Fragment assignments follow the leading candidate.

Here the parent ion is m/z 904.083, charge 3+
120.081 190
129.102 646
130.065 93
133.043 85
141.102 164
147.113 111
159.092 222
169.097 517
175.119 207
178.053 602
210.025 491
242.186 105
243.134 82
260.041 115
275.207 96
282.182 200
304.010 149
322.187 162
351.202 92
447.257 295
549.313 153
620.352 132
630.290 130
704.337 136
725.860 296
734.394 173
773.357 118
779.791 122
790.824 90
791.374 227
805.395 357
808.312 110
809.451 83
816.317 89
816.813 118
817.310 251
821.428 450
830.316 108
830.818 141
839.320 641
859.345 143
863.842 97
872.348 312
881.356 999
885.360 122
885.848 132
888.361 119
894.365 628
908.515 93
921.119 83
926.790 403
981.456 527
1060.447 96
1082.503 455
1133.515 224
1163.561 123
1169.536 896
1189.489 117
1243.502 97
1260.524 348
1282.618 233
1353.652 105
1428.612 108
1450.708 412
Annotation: 120.08: immonium F; 133.04: immonium C(cam); 159.09: immonium W; 175.12: y1+; 242.19: b2+; 282.18: internal-PAL; 322.19: y2+; 549.31: y4+; 620.35: y5+; 630.29: internal-PALSTC(cam); 725.86: y13++; 734.39: y6+; 821.43: y7+; 981.46: y8+; 1060.45: b8+; 1082.50: y9+; 1169.54: y10+; 1189.49: b9+; 1243.50: b10-NH3+; 1260.52: b10+; 1282.62: y11+; 1353.65: y12+; 1428.61: b12+; 1450.71: y13+
Interpretation: IKDC(cam)WDNQEAPALSTC(cam)SNANIFR
Reliability: firm
Molecular formula: C114H176N34O39S2
Theoretical neutral mass: 2709.2275 Da
Intensity explained: 38%
Cleavages seen: 15 of 22
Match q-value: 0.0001
Source protein: Cytoplasmic polyadenylation element-binding protein 1 (CPEB1, Q9BZB8)
Location: 12-34
Organism: Homo sapiens
Order not shown by the fragments: I1-K2, D3-Q8, N20-I21

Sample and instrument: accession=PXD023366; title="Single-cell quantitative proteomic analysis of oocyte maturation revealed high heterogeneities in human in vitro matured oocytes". Sample species: Homo sapiens. Experimental condition: material: oocyte (single cell); time: germinal vesicle stage; treatment: none (immature). Protease: trypsin. Data were collected with HCD fragmentation on Q Exactive HF.